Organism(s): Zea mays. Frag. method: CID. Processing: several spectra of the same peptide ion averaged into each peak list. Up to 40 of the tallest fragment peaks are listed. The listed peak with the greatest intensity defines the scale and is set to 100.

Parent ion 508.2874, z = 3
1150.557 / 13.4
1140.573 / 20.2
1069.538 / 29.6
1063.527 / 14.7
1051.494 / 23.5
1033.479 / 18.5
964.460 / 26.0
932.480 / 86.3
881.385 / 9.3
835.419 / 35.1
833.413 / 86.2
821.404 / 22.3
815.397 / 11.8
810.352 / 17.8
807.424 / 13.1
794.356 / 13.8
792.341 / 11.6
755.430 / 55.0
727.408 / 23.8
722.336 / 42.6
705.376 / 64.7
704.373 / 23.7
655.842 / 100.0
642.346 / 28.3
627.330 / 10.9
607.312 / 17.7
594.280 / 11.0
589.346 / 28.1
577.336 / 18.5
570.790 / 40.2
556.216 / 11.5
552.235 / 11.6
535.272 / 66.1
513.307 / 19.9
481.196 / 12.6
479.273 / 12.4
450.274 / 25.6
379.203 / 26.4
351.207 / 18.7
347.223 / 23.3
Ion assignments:
- 347.223: y3 +SIK
- 589.346: y5 +LE
- 704.373: y6 +D
- 833.413: y7 +E
- 932.480: y8 +V
- 1069.538: y9 +H
- 535.272: y9^2
- 1140.573: y10 +A
- 570.790: y10^2
- 627.330: y11^2 +I
- 655.842: y12^2 +G
- 705.376: y13^2 +V
- 815.397: y7-H2O
- 379.203: GIAH internal
- 481.196: HVED internal
Interpretation: IVGIAHVEDLESIK [99%]
Modified residues: none
Molecular formula: C68H115N17O22
Theoretical neutral mass: 1521.8403 Da
Intensity explained: 55%
Backbone bonds with an ion: 10 of 13